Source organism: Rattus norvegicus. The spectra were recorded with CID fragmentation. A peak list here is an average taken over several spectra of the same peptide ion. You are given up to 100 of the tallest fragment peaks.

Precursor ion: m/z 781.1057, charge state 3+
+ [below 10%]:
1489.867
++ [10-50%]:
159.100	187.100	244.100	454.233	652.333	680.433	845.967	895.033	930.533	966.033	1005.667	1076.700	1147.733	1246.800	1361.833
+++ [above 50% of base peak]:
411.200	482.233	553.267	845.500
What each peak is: b3 411.200; b4 482.233; b5 553.267; b6 652.333; y6 680.433; y16^2+ 845.500; y17^2+ 895.033; y18^2+ 930.533; y19^2+ 966.033; y9 1005.667; y10 1076.700; y11 1147.733; y12 1246.800; y13 1361.833; y14 1489.867
ID: Q(pyro)LWAAVEAQDVAAVLLLLAHAR
Reliability: 0.99
Modifications: cyclisation to pyroglutamate on Q1; Molecular formula: C108H173N29O29; Organism: Rattus norvegicus